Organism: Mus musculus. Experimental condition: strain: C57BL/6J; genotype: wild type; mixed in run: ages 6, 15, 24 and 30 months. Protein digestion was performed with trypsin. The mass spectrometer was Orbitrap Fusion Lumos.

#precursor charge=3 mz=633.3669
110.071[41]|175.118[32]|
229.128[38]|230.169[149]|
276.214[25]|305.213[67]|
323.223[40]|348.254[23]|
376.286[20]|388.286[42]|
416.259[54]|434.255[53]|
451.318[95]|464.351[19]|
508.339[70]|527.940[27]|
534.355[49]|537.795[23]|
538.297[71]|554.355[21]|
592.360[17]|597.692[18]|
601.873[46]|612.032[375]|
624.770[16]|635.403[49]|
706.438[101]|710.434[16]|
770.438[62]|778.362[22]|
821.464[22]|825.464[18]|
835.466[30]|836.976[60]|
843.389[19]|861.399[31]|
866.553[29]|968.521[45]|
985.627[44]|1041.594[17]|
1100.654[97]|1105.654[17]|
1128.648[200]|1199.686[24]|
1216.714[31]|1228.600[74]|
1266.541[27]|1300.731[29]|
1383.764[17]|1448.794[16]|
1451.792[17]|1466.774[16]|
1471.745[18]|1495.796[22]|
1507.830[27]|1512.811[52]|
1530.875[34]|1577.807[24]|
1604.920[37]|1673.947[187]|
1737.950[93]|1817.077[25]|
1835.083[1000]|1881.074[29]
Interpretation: (tmtpro)-EK(tmtpro)FDATM(ox)K(tmtpro)
How sure: 90%
Mods: a TMTpro tag on the N-terminus, a TMTpro tag on K2, oxidation on M7 and a TMTpro tag on K8
Mass error: -0.6 ppm
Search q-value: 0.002
Protein match: Carnitine O-palmitoyltransferase 2, mitochondrial (Cpt2, P52825)
Residues: 432-439
Taxon: Mus musculus
Measured neutral mass: 1897.079 Da
Residues the ladder does not order: F3-D4
Assigned peaks:
110.071[41] [unknown]|175.118[32] [unknown]|
229.128[38] [unknown]|230.169[149] [unknown]|
276.214[25] [unknown]|305.213[67] [whole tag]|
323.223[40] [unknown]|348.254[23] [unknown]|
376.286[20] [unknown]|388.286[42] [unknown]|
416.259[54] [unknown]|434.255[53] [b1]|
451.318[95] [y1]|464.351[19] [unknown]|
508.339[70] [unknown]|527.940[27] [unknown]|
534.355[49] [y2-CH4SO]|537.795[23] [unknown]|
538.297[71] [unknown]|554.355[21] [unknown]|
592.360[17] [unknown]|597.692[18] [unknown]|
601.873[46] [unknown]|612.032[375] [parent-CH4SO³⁺]|
624.770[16] [unknown]|635.403[49] [y3-CH4SO]|
706.438[101] [y4-CH4SO]|710.434[16] [unknown]|
770.438[62] [y4]|778.362[22] [unknown]|
821.464[22] [y5-CH4SO]|825.464[18] [unknown]|
835.466[30] [unknown]|836.976[60] [unknown]|
843.389[19] [unknown]|861.399[31] [unknown]|
866.553[29] [b2]|968.521[45] [unknown]|
985.627[44] [a3]|1041.594[17] [unknown]|
1100.654[97] [a4]|1105.654[17] [unknown]|
1128.648[200] [b4]|1199.686[24] [b5]|
1216.714[31] [unknown]|1228.600[74] [unknown]|
1266.541[27] [unknown]|1300.731[29] [b6]|
1383.764[17] [b7-CH4SO]|1448.794[16] [unknown]|
1451.792[17] [unknown]|1466.774[16] [unknown]|
1471.745[18] [unknown]|1495.796[22] [unknown]|
1507.830[27] [unknown]|1512.811[52] [unknown]|
1530.875[34] [unknown]|1577.807[24] [unknown]|
1604.920[37] [unknown]|1673.947[187] [unknown]|
1737.950[93] [unknown]|1817.077[25] [unknown]|
1835.083[1000] [unknown]|1881.074[29] [unknown]